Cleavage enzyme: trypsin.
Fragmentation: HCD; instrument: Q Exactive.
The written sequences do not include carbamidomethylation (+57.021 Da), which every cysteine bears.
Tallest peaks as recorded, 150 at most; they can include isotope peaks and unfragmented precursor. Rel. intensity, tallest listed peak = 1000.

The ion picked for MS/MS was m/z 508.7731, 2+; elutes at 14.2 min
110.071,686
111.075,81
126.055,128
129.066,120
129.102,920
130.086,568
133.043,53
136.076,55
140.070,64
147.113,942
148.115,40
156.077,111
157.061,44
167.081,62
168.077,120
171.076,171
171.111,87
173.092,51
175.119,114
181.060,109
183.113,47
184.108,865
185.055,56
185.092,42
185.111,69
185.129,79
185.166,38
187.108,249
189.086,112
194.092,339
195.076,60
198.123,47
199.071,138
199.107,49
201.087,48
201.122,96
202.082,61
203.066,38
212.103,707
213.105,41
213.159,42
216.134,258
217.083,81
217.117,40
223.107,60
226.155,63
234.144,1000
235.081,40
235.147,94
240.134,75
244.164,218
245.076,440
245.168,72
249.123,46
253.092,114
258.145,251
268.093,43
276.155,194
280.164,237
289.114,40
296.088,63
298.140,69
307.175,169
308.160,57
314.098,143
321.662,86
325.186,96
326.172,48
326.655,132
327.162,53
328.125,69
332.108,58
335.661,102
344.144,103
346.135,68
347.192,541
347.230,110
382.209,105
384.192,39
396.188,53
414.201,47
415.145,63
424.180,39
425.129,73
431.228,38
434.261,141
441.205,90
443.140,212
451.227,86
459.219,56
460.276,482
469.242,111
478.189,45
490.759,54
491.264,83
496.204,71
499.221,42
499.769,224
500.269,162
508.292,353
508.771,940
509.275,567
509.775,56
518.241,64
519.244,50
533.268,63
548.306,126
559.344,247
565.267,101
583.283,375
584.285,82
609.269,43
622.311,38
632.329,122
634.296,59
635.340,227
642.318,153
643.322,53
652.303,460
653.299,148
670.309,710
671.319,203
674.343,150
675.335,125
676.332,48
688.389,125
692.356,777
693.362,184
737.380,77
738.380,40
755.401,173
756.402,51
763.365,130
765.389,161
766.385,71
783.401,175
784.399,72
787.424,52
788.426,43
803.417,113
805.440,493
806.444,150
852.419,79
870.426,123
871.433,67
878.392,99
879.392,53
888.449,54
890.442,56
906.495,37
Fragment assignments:
ion	m/z
y1-H2O	129.102
y1-NH3	130.086
y1	147.113
y1 isotope	148.115
int(LG)	171.111
int(SL-H2O)	183.113
a2	184.108
a2 isotope	185.111
b2-H2O	194.092
b2-NH3	195.076
int(SL)	201.122
int(SN)	202.082
b2	212.103
b2 isotope	213.105
y2-H2O	216.134
y2-NH3	217.117
y2	234.144
y2 isotope	235.147
int(LGS-H2O)	240.134
int(LGS)	258.145
int(SNS)	289.114
b3-H2O	307.175
b3-NH3	308.160
b3	325.186
int(GSNS)	346.135
y3	347.230
b4	382.209
y4	434.261
b5-H2O	451.227
b5	469.242
p-H2O++	499.769
p-H2O++ isotope	500.269
p++	508.771
p++ isotope	509.275
p++ 2nd isotope	509.775
y5	548.306
b6-H2O	565.267
b6	583.283
b6 isotope	584.285
y6	635.340
a7	642.318
a7 isotope	643.322
b7-H2O	652.303
b7	670.309
b7 isotope	671.319
y7-H2O	674.343
y7-NH3	675.335
y7	692.356
y7 isotope	693.362
a8	755.401
a8 isotope	756.402
b8-H2O	765.389
b8	783.401
b8 isotope	784.399
y8-H2O	787.424
y8-H2O isotope	788.426
y8	805.440
y8 isotope	806.444
b9-H2O	852.419
b9	870.426
b9 isotope	871.433
Rank 1: QT[Dehydrated]LGSNSLSK
Conf.: high
Modifications: dehydration on T2; Elemental formula: C42H73N13O16; Theoretical neutral mass: 1015.5298 Da; Mass error: +1.8 ppm; Observed mass: 1015.532 Da